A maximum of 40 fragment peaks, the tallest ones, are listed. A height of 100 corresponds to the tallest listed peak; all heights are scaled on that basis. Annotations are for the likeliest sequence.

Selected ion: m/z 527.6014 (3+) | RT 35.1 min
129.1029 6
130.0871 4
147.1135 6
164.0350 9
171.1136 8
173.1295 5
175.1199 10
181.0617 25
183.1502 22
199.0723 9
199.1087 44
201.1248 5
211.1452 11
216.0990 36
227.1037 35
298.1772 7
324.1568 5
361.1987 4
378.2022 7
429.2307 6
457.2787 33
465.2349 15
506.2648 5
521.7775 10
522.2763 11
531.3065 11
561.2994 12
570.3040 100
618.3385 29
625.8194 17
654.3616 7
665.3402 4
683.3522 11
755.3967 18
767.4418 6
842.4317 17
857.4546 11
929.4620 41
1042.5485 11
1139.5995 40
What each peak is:
175.1199  y1
361.1987  y2
531.3065  y4
618.3385  y5
755.3967  y6
378.2022  y6++
842.4317  y7
929.4620  y8
465.2349  y8++
1042.5485  y9
521.7775  y9++
1139.5995  y10
570.3040  y10++
683.3522  y12++
216.0990  b2
561.2994  y10-H2O++
625.8194  y11-H2O++
199.0723  b2-NH3
171.1136  internal-GL
173.1295  internal-LS-CO
183.1502  internal-PL-CO
199.1087  internal-PE-CO
201.1248  internal-LS
211.1452  internal-PL
227.1037  internal-PE
298.1772  internal-PLS
324.1568  internal-PEP
522.2763  y9++ isotope
Shortlist:
  SQPEPLSSHSGLWR	near certain
Calculated monoisotopic mass: 1579.7743 Da
Precursor error: +5.1 ppm
Bond coverage: 10 of 13
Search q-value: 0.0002

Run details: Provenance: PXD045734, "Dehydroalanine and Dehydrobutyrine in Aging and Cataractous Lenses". Sample species: Homo sapiens. Recorded for this sample: material: lens fiber cells; extract: urea-insoluble fraction; lens region: inner nucleus. The protein sample was treated with trypsin for digestion. MS instrument: Q Exactive | fragmentation: HCD.